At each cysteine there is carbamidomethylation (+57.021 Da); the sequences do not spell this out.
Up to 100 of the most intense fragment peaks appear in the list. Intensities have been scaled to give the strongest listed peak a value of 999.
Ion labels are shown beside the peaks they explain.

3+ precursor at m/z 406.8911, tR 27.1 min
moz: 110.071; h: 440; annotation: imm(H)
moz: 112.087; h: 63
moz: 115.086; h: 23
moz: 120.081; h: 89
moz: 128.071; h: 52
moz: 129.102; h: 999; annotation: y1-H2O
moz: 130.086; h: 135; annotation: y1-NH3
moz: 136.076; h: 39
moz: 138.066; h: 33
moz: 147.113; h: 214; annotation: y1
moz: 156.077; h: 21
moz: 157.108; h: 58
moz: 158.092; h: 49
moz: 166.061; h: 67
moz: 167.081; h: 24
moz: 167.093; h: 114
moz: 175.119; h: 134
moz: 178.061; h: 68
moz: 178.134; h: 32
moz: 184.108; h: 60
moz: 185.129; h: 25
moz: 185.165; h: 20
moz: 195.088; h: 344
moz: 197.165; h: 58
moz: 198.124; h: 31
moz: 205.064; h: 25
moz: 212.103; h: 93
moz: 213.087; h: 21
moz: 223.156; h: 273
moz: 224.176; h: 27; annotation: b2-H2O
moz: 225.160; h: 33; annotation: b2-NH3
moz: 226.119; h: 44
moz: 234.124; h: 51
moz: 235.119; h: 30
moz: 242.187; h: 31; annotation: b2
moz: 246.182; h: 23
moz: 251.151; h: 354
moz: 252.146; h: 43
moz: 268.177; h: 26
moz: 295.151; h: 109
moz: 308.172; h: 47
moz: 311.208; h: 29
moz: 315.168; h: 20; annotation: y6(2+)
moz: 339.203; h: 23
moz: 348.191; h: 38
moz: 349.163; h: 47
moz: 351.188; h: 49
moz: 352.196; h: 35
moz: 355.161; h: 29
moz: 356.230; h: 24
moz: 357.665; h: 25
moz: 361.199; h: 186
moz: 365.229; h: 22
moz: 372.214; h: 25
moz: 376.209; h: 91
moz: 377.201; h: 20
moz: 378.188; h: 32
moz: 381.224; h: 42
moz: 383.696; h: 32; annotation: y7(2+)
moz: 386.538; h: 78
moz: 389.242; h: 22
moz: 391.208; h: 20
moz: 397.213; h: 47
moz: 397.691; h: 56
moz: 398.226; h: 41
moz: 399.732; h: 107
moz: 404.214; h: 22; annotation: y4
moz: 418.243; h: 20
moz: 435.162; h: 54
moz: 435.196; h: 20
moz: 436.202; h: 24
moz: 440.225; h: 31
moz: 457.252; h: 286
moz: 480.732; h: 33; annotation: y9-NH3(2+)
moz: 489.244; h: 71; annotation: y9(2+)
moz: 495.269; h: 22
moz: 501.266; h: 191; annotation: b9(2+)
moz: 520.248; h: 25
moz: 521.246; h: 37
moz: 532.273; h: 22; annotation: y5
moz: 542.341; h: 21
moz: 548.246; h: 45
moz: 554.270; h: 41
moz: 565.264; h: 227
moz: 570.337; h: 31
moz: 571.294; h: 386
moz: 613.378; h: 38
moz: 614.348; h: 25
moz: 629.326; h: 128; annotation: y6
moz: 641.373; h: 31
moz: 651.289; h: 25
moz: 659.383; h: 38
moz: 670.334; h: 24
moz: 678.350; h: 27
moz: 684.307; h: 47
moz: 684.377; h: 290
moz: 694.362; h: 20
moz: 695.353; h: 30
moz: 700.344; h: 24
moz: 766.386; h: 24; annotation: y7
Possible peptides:
1) LKPNHPQEGAK 98%
PTMs: none; Precursor mass error: -0.2 ppm; Explained intensity: 30%; Backbone bonds with an ion: 7 of 10; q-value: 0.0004; Measured neutral mass: 1217.651 Da
Looks chimeric with: KLNPQGR (2+), giving 175.119 [y1]; 356.230 [b3]; 457.252 [y4]; 571.294 [y5]; 684.377 [y6]

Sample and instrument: The proteins were cleaved with trypsin. How were the spectra acquired? On Orbitrap Exploris 480, using HCD.